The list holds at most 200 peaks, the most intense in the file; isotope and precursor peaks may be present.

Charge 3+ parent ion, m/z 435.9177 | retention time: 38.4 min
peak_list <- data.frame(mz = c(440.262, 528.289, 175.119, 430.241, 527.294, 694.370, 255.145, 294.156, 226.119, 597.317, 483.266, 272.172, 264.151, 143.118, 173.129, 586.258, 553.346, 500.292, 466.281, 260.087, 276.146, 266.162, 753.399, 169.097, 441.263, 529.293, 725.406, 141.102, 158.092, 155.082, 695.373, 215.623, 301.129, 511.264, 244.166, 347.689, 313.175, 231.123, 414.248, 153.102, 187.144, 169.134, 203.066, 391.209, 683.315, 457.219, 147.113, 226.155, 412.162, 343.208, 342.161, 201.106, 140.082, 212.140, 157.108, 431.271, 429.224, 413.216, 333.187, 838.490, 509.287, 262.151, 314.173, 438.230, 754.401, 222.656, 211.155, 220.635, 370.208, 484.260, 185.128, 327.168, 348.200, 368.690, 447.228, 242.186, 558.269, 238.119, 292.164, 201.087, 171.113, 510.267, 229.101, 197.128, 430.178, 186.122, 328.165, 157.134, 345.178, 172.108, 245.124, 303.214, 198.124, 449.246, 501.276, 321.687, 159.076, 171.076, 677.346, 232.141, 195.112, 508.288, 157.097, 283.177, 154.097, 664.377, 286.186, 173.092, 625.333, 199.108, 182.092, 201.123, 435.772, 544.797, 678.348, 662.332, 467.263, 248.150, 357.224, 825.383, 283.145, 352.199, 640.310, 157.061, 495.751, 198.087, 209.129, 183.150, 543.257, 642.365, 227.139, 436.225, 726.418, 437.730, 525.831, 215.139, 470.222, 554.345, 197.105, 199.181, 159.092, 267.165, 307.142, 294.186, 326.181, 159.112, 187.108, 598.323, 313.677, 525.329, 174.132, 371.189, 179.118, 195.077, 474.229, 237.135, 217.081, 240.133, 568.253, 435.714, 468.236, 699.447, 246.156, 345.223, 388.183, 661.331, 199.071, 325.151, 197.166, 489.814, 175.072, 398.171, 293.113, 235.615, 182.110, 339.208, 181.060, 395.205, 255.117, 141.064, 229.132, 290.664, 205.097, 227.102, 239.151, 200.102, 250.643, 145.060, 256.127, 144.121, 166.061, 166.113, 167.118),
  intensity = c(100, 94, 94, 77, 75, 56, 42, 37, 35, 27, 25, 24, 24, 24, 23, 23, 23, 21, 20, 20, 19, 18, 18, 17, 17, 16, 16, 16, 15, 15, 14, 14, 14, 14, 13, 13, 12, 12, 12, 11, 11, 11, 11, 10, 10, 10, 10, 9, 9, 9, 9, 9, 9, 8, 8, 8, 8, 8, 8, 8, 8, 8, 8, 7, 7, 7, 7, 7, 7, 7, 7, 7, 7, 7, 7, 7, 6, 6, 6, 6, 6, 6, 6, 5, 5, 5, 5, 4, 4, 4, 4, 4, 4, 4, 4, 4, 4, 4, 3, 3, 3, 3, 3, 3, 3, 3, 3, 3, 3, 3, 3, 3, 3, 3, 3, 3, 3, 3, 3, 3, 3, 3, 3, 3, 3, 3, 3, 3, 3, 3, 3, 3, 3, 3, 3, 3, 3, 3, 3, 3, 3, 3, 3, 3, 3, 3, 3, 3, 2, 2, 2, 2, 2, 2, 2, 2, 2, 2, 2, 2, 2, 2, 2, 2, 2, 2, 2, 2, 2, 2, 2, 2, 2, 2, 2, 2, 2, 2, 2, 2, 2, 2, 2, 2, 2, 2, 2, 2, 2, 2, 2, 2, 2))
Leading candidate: RVTGNPQLPAPR
Assignment confidence: almost certain, 99%
Not ruled out: none close
Error: -0.0 ppm
Intensity explained: 36%
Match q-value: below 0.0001
Interpreted peaks:
* 175.119 = y1
* 272.172 = y2
* 343.208 = y3
* 172.108 = y3^2+
* 440.262 = y4
* 220.635 = y4^2+
* 553.346 = y5
* 357.224 = b3
* 179.118 = b3^2+
* 414.248 = b4
* 528.289 = b5
* 313.175 = b6^2+
* 753.399 = b7
* 157.108 = y1-18
* 158.092 = y1-17
* 255.145 = y2-17
* 326.181 = y3-17
* 664.377 = y6-17
* 239.151 = b2-17
* 511.264 = b5-17
* 368.690 = b7-17^2+
* 500.292 = a5
* 725.406 = a7
* 430.241 = parent-17^3+
* 313.677 = b6^2+ 13C
* 441.263 = y4 13C
* 529.293 = b5 13C
* 554.345 = y5 13C
* 754.401 = b7 13C
Probable second peptide in the scan: GVHYEPVPPASR (3+), giving b2 157.097, y2 262.151, b3 294.156, y3 333.187, b4 457.219, y5 527.294, b5 586.258, b6 683.315

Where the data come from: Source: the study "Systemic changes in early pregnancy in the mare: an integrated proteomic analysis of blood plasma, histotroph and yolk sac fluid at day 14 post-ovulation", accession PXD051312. Sample species: Equus caballus. The protease used was trypsin. Fragmentation technique: HCD.